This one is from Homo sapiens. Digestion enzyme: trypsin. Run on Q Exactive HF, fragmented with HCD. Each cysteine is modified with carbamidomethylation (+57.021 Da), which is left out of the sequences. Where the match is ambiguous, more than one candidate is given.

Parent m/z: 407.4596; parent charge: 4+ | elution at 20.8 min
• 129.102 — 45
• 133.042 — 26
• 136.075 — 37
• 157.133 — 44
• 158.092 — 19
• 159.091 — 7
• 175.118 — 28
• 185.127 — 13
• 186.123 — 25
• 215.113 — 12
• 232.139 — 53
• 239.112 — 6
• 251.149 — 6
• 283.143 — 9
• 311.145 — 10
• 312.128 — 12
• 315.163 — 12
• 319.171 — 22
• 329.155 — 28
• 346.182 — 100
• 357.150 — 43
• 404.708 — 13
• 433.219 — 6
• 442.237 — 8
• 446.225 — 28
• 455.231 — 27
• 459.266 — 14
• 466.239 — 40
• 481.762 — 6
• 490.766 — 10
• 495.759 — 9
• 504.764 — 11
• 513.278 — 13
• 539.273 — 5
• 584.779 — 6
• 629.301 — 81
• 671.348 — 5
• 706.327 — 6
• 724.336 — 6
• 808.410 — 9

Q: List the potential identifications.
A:
1. GKEGWIHTVCINGR (prob. 99%)

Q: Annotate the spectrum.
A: 133.042: imm. C(cam) | 158.092: y1-NH3 | 159.091: imm. W | 175.118: y1 | 186.123: b2 | 215.113: y2-NH3 | 232.139: y2 | 239.112: HT internal | 251.149: IH internal | 315.163: b3 | 329.155: y3-NH3 | 346.182: y3 | 404.708: b7++ | 442.237: y4-NH3 | 446.225: b8-H2O++ | 455.231: b8++ | 459.266: y4 | 495.759: b9-H2O++ | 504.764: b9++ | 584.779: b10++ | 671.348: b6 | 808.410: b7

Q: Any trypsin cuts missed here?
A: missed=1; after K2.